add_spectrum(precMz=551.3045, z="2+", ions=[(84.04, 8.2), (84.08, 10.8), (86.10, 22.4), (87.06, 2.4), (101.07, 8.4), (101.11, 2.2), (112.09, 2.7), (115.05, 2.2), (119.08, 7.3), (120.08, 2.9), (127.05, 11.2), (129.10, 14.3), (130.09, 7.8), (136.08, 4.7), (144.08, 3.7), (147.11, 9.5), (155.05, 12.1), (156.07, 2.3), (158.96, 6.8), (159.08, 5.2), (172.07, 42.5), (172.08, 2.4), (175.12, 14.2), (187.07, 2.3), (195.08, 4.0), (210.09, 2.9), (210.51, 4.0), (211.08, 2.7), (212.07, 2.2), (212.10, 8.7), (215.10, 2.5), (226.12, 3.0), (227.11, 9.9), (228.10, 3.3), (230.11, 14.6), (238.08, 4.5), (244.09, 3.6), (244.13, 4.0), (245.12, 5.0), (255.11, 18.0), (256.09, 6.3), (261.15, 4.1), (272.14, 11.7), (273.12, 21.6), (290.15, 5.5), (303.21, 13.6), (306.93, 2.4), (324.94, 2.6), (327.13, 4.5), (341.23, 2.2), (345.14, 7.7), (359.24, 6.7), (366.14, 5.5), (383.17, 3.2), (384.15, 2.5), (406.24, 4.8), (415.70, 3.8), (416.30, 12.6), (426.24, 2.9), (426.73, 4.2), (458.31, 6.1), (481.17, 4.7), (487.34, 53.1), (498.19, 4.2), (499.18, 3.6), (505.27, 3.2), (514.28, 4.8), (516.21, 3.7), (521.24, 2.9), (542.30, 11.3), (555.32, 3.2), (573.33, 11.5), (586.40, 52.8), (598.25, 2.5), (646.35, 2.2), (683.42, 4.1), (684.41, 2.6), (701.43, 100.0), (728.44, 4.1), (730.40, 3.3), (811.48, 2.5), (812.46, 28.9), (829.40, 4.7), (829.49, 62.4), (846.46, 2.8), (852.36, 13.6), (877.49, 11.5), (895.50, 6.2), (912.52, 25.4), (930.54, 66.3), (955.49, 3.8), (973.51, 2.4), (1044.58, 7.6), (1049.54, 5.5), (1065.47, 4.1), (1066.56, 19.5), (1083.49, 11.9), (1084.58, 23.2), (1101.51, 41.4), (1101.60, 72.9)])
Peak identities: 147.11: y1, 303.21: y2, 416.30: y3, 487.34: y4, 586.40: y5, 701.43: y6, 829.49: y7, 930.54: y8, 1044.58: y9, 172.07: b2, 273.12: b3, 516.21: b5, 955.49: b9, 129.10: y1-18, 130.09: y1-17, 683.42: y6-18, 684.41: y6-17, 811.48: y7-18, 812.46: y7-17, 406.24: y7-18(2+), 912.52: y8-18, 514.28: y9-17(2+), 155.05: b2-17, 255.11: b3-18, 256.09: b3-17, 383.17: b4-18, 384.15: b4-17, 498.19: b5-18, 499.18: b5-17, 598.25: b6-17, 144.08: a2, 245.12: a3, 542.30: parent-18(2+), 1101.60: parent, 212.10: int TQ-18, 215.10: int DV, 230.11: int TQ, 244.09: int QD, 327.13: int TQD-18, 341.23: int ALR, 345.14: int TQD, 84.04: imm Q-17, 84.08: imm K-17, 86.10: imm L/I, 87.06: imm N, 101.07: imm Q, 101.11: imm K, 112.09: imm R-17
Putative peptide: GNTQDVALRK (confidence 0.99)
Modifications: none
Bonds covered: 9 of 9
Species: Nitrososphaera viennensis
Neutral mass: 1100.594 Da

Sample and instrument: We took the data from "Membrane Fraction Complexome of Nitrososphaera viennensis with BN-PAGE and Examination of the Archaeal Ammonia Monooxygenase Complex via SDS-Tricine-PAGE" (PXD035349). Organism(s): Nitrososphaera viennensis EN76. Sample conditions: strain: EN76; material: membrane fraction; medium: freshwater medium with ammonium chloride and pyruvate; setting: continuous bioreactor culture; extract: n-dodecyl-beta-D-maltoside solubilised membrane proteins, gel bands. Cleaved with trypsin. Source instrument: Q Exactive HF. The software merged each recognised isotope cluster into one peak at charge 1.